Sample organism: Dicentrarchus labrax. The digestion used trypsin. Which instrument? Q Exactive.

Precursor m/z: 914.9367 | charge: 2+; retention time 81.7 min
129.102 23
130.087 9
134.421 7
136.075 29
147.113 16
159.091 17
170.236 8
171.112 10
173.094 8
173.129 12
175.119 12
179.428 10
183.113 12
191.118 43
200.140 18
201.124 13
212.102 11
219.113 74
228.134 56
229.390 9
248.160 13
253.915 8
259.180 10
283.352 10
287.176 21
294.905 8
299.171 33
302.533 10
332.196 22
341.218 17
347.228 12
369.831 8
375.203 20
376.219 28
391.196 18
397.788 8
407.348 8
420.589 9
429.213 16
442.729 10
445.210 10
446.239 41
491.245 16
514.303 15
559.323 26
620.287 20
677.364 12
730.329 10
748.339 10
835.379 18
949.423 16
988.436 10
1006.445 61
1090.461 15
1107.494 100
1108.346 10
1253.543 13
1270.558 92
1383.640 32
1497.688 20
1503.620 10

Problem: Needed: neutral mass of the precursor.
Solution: Evaluating 2 × (m/z − 1.00728) gives 1827.859 Da.

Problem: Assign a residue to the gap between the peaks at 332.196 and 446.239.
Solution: The gap amounts to 114.043; the matching residue is asparagine (N) at residue mass 114.043.

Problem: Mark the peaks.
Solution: 147.11 is y1 +K | 248.16 is y2 +T | 376.22 is y4 +GA | 491.25 is y5 +D | 620.29 is y6 +E | 835.38 is y8 +SQ | 949.42 is y9 +N | 1006.45 is y10 +G | 1107.49 is y11 +T | 1270.56 is y12 +Y | 1383.64 is y13 +L | 1497.69 is y14 +N | 219.11 is b2 +AF | 332.20 is b3 +I | 446.24 is b4 +N | 559.32 is b5 +L | 129.10 is y1-H2O | 130.09 is y1-NH3 | 988.44 is y10-H2O | 1090.46 is y11-NH3 | 429.21 is b4-NH3 | 191.12 is a2 | 173.09 is int AT | 200.14 is int IN-CO | 228.13 is int IN | 341.22 is int INL | 375.20 is int FIN | 391.20 is int NLY | 136.08 is Imm-Y

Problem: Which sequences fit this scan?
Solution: AFINLYTGNSQEDGATK
Probability correct: 0.99
Lower-ranked matches: none